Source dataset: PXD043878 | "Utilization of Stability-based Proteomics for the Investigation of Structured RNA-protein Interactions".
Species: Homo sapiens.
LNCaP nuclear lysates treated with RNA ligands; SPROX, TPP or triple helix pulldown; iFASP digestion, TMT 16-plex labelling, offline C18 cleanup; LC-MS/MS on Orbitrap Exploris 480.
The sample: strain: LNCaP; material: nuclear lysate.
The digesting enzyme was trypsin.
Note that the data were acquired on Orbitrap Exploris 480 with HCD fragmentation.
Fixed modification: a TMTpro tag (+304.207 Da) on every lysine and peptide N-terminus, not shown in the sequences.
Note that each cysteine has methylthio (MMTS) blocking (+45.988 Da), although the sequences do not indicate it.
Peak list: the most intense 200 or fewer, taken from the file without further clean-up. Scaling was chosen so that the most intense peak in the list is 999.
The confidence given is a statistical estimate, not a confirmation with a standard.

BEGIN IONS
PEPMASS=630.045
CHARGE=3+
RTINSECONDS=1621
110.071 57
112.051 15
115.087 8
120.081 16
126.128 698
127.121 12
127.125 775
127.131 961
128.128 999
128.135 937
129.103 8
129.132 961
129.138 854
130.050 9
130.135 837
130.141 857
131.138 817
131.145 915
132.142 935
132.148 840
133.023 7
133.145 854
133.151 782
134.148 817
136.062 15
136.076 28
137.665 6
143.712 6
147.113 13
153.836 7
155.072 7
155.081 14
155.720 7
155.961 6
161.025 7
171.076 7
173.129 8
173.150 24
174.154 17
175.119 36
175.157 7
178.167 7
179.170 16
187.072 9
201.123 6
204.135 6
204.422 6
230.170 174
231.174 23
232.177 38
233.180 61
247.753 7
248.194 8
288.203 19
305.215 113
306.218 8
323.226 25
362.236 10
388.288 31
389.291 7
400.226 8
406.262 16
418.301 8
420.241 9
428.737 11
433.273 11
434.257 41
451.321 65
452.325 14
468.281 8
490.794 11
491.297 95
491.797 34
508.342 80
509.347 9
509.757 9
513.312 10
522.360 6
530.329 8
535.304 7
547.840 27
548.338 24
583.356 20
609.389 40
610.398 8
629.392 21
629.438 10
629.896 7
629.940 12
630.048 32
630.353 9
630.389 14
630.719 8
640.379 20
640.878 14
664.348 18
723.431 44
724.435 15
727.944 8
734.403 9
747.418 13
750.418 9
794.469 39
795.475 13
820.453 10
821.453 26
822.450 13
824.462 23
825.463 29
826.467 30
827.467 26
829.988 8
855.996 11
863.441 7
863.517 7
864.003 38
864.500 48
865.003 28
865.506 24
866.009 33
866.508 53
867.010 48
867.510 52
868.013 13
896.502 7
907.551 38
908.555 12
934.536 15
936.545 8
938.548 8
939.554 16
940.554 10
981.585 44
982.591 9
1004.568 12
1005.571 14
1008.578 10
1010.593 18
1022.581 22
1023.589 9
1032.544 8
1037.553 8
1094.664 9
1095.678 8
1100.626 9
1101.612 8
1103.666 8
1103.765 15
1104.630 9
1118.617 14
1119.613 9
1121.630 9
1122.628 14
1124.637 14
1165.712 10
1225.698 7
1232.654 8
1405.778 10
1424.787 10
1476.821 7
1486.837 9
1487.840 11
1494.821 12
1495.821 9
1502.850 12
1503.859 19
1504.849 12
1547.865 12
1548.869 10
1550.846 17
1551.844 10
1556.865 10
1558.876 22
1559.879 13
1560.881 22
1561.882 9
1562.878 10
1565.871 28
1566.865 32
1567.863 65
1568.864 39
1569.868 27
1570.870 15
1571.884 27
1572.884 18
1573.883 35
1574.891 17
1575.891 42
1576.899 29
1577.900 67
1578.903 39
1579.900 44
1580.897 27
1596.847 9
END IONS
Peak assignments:
mz,ion
126.128,tag reporter
127.121,tag reporter
127.125,tag reporter
127.131,tag reporter
128.128,tag reporter
128.135,tag reporter
129.132,tag reporter
129.138,tag reporter
130.135,tag reporter
130.141,tag reporter
131.138,tag reporter
131.145,tag reporter
132.142,tag reporter
132.148,tag reporter
133.145,tag reporter
133.151,tag reporter
134.148,tag reporter
305.215,intact tag
306.218,intact tag isotope
406.262,a1
434.257,b1
451.321,y1
452.325,y1 isotope
491.297,b3++
491.797,b3++ isotope
508.342,y2
509.347,y2 isotope
547.840,b4++
548.338,b4++ isotope
583.356,b5++
609.389,y3
610.398,y3 isotope
630.048,precursor+++
640.379,b6++
640.878,b6++ isotope
723.431,y4
724.435,y4 isotope
727.944,y8++
794.469,y5
795.475,y5 isotope
907.551,y6
908.555,y6 isotope
981.585,b3
982.591,b3 isotope
1004.568,y7-H2O
1005.571,y7-H2O isotope
1022.581,y7
1023.589,y7 isotope
1094.664,b4
1165.712,b5
Peptide: EKDLANTGK, very strong
Elemental formula: C64[13C]21H145N15[15N]6O25
Share of listed intensity explained: 85%
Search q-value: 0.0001
Protein match: Kinectin (KTN1, Q86UP2)
Protein's organism: Homo sapiens
Measured neutral mass: 1887.113 Da
Order not shown by the fragments: none